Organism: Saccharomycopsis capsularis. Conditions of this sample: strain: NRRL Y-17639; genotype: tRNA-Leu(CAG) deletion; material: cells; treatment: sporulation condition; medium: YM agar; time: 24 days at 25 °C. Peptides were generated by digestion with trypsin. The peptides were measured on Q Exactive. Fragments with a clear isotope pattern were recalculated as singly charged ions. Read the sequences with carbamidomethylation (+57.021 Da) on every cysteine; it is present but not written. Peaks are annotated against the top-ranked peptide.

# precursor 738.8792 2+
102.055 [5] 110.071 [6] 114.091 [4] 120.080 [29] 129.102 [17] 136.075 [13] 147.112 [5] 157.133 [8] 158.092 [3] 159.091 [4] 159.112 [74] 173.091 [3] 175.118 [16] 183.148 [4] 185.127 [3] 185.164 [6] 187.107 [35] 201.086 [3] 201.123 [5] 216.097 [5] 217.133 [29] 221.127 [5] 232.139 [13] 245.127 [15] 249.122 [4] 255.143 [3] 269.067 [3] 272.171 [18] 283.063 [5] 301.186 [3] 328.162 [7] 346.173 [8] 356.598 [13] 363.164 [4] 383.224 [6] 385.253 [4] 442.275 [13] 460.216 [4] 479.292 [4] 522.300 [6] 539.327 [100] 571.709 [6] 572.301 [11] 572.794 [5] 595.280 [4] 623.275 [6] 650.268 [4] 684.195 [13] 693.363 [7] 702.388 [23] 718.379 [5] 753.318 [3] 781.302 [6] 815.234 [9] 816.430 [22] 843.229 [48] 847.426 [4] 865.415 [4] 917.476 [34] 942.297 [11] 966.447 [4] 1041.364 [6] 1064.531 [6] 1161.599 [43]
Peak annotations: y1 (175.118), y2 (232.139), y4 (442.275), y5 (539.327), y6 (702.388), y7 (816.430), y8 (917.476), y10 (1161.599), b2 (187.107), y1-NH3 (158.092), y5-NH3 (522.300), y10-H2O^2 (572.301), y10-NH3^2 (572.794), a2 (159.112), int(TN) (216.097), int(PF-CO) (217.133), int(FT-CO) (221.127), int(PF) (245.127), int(FT) (249.122), int(PFT-H2O) (328.162), int(PFT) (346.173), int(FTN) (363.164), int(PFTN) (460.216), int(PFTNY) (623.275), imm(E) (102.055), imm(F) (120.080), imm(Y) (136.075)
Peptide matches:
  SVEPFTNYPPLGR (confident, 99%)
Modified residues: none
Elemental formula: C68H101N17O20
Intensity explained: 66%
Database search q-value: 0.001
Peptide ends: one end was not made by the enzyme
Order not shown by the fragments: S1-V2, P4-F5, P10-L11